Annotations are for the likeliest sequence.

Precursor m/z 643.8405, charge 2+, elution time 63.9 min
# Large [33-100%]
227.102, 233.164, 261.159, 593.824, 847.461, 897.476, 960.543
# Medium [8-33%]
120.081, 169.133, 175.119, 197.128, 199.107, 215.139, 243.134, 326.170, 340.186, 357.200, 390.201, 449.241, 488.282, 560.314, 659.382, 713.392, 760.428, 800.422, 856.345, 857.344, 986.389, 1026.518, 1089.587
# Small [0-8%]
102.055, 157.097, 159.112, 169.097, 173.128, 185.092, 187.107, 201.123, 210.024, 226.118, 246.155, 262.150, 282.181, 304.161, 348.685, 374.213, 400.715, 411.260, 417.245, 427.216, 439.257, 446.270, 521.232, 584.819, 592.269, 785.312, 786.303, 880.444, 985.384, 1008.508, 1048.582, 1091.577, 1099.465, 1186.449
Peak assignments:
| m/z | ion |
|---|---|
| 175.119 | y1+ |
| 304.161 | y2+ |
| 417.245 | y3+ |
| 488.282 | y4+ |
| 713.392 | y6+ |
| 357.200 | y6++ |
| 800.422 | y7+ |
| 400.715 | y7++ |
| 897.476 | y8+ |
| 449.241 | y8++ |
| 1026.518 | y9+ |
| 261.159 | b2+ |
| 390.201 | b3+ |
| 348.685 | y6-NH3++ |
| 880.444 | y8-NH3+ |
| 1008.508 | y9-H2O+ |
| 233.164 | a2+ |
| 157.097 | internal PS-CO |
| 185.092 | internal PS |
| 199.107 | internal EP-CO |
| 215.139 | internal IE-CO |
| 226.118 | internal PQ |
| 227.102 | internal EP |
| 243.134 | internal IE |
| 340.186 | internal IEP |
| 427.216 | internal IEPS |
| 102.055 | imm E |
| 120.081 | imm F |
Leading candidate: FIEPSPQAIER (confidence 99%)
Elemental formula: C58H91N15O18
Cleavages seen: 8 of 10
Observed mass: 1285.666 Da
Order not shown by the fragments: F1-I2, P6-Q7
Probable second peptide in the scan: VPEISTVNAISR, charge 2, m/z 643.36; its peaks: b2+ 197.128, y2+ 262.150, b3+ 326.170, b4+ 439.257, y4+ 446.270, y5+ 560.314, y6+ 659.382, y7+ 760.428, y8+ 847.461, y9+ 960.543, y10+ 1089.587

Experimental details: Sample species: Marchantia polymorpha. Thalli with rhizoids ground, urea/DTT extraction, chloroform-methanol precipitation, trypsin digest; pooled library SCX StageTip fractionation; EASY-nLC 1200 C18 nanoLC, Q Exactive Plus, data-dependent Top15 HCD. Proteins were digested with trypsin. Instrument used: Q Exactive Plus. Fragmentation used: HCD.